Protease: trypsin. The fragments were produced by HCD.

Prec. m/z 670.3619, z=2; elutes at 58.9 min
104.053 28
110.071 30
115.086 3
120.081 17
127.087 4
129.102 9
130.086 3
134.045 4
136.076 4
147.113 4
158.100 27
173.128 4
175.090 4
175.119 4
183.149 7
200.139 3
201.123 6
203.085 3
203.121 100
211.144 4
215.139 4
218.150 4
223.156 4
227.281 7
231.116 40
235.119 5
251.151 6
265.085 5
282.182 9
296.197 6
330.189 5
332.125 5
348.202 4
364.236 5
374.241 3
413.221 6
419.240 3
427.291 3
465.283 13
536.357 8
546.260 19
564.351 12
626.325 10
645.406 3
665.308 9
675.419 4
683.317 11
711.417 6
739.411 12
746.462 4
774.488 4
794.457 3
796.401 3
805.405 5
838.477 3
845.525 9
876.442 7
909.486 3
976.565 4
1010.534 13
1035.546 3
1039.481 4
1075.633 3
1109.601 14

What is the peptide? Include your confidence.
MVVTLIHPIAMD
Probability correct: 99%

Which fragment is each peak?
mz,ion
134.05,y1 +D
265.09,y2 +M
546.26,y5 +PIA
683.32,y6 +H
796.40,y7 +I
909.49,y8 +L
1010.53,y9 +T
1109.60,y10 +V
231.12,b2 +MV
330.19,b3 +V
794.46,b7
1075.63,b10 +PIA
665.31,y6-H2O
413.22,b4-H2O
203.12,a2
173.13,internal-VT-CO
175.09,internal-AM-CO
183.15,internal-PI-CO
201.12,internal-VT
203.09,internal-AM
211.14,internal-PI
215.14,internal-TL
223.16,internal-IH-CO
235.12,internal-HP
251.15,internal-IH
282.18,internal-PIA
348.20,internal-IHP
364.24,internal-LIH
419.24,internal-HPIA
427.29,internal-VTLI
465.28,internal-TLIH
104.05,imm(M)
110.07,imm(H)

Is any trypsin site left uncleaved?
Missed sites: 0.

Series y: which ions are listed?
y1, y2, y5, y6, y7, y8, y9 and y10.

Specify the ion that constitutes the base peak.
Identity of m/z 203.121: a2 - the first 2 residues (MV), charge 1+, minus CO.